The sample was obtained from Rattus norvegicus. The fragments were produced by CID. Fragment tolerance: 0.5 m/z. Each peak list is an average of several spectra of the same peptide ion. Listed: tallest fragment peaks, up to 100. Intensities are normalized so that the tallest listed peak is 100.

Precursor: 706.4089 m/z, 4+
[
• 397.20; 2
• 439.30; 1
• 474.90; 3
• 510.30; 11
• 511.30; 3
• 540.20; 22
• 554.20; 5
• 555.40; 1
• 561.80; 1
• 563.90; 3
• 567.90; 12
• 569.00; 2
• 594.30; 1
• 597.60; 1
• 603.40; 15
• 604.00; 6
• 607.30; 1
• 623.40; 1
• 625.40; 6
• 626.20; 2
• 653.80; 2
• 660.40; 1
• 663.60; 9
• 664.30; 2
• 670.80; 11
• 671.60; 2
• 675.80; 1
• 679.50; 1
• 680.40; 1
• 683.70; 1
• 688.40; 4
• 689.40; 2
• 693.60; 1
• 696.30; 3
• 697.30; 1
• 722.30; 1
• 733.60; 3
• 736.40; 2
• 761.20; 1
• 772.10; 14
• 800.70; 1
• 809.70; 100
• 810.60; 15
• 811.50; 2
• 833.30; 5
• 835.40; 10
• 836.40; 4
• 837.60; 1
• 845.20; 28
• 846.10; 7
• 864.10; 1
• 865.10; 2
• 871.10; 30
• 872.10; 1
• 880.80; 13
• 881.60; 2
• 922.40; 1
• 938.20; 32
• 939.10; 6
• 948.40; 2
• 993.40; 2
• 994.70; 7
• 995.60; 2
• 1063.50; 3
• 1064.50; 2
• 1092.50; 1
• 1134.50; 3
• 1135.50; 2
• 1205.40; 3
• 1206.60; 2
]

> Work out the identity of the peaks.
y15²⁺ or y23³⁺ 809.70, y18²⁺ 938.20, y25³⁺ 871.10, y16²⁺ 845.20, y15³⁺ 540.20, b12²⁺ 603.40, y22³⁺ 772.10, y17²⁺ 880.80, b11²⁺ 567.90, b5 510.30, b8 835.40, y19³⁺ 663.60, y19²⁺ 994.70, b6 625.40, y24³⁺ 833.30, b8 13C 836.40, y21³⁺ 733.60, b10 1063.50, b11 1134.50, b4 397.20, b11 13C 1135.50, b10 13C 1064.50

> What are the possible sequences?
  LVLAIDPLLDAAPVDIAALQHGSLLQR (confident)

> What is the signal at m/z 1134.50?
Peak m/z 1134.50 -> b11: the first 11 residues (LVLAIDPLLDA), charge 1+.

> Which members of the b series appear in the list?
b4, b5, b6, b8, b10, b11 and b12.